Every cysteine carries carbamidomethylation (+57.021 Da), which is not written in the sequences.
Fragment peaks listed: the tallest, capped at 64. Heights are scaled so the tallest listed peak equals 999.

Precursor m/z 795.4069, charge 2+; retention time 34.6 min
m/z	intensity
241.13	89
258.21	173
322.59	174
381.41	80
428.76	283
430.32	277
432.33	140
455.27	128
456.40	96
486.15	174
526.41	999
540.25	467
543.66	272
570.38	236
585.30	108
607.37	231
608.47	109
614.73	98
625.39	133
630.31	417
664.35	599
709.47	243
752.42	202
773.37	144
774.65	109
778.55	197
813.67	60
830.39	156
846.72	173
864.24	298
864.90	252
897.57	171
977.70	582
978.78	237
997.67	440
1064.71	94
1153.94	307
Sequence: (pyro)-QVPFASLSLGGIDM(ox)R, very high
Mods: cyclisation to pyroglutamate on the N-terminus and oxidation on M14; Chemical formula: C70H112N18O22S; Calculated monoisotopic mass: 1588.7919 Da; Intensity explained: 40%; Protein: Htaa domain-containing protein (SLIV_26365, A0ABM5R6R1); Residues: 148-162; Neutral mass: 1588.799 Da; Order not shown by the fragments: Q1-F4, L7-S8, G11-I12, D13-R15
Ion assignments:
m/z 526.41: b5
m/z 664.35: y6
m/z 977.70: y9
m/z 1153.94: b12
m/z 709.47: b7-17
m/z 978.78: y9 isotope
m/z 607.37: y5
m/z 455.27: b4
m/z 608.47: y5 isotope
m/z 1064.71: y10
m/z 813.67: b8

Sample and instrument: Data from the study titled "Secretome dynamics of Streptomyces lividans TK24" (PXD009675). The sample is from Streptomyces lividans TK24. The study follows how the secreted proteome of Streptomyces lividans TK24 changes with growth medium and growth phase. Cultures were grown in minimal medium, minimal medium with casamino acids, nutrient broth or phage medium. Culture supernatants were sampled in mid-log, late-log and stationary phase, with biological replicates. Sample details: strain: TK24; material: culture supernatant (secretome); medium: minimal medium; time: late-log exponential phase; method: in-solution digestion. Digestion protease: trypsin. Acquired with CID fragmentation. Fragment m/z values are accurate only to about 0.5.